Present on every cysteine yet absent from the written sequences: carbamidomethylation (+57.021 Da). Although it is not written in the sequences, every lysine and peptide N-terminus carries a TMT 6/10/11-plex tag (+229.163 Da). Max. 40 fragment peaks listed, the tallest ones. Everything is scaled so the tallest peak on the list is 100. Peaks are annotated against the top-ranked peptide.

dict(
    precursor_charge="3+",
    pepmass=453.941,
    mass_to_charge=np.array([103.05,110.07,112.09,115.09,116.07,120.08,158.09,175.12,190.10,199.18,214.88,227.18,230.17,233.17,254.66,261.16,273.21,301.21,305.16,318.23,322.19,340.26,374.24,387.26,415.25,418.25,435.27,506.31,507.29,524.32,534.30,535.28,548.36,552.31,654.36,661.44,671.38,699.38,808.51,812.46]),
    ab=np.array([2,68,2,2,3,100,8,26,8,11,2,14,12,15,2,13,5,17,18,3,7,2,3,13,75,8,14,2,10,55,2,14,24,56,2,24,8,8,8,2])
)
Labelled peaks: imm F (120.08), b2 (415.25), imm H (110.07), b3 (552.31), a3 (524.32), y1 (175.12), y5 (661.44), y4 (548.36), y2-NH3 (305.16), b1 (301.21), FL-CO internal (233.17), b3-NH3 (535.28), y3 (435.27), LI internal (227.18), a2 (387.26), FL internal (261.16), cleaved tag (230.17), LI-CO internal (199.18), y1-NH3 (158.09), y3-NH3 (418.25), b4 (699.38), y6 (808.51), a4 (671.38), y2 (322.19), a1 (273.21), FLI internal (374.24), LIL internal (340.26), imm R-NH3 (112.09), b3-H2O (534.30), b5 (812.46)
Plausible peptides:
1) ANHFLILFR | secure
Mods: only the fixed ones
Monoisotopic mass: 1358.8026 Da
Bonds covered: 8 of 8
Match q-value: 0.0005
Protein match: Calmodulin-regulated spectrin-associated protein 3 (CAMSAP3, Q9P1Y5)
Protein positions: 1155-1163
Organism: Homo sapiens
Observed mass: 1358.801 Da
Order taken from the database: none

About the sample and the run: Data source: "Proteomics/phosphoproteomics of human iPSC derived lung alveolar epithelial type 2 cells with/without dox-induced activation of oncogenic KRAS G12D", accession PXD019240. The sample was prepared from Homo sapiens. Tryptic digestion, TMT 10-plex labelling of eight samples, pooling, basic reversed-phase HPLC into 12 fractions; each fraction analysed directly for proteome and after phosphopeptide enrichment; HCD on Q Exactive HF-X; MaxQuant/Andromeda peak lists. Peptides were produced with trypsin as the protease. These spectra were measured on Q Exactive HF-X. Processing: isotope clusters collapsed and converted to charge 1; other peaks left as measured.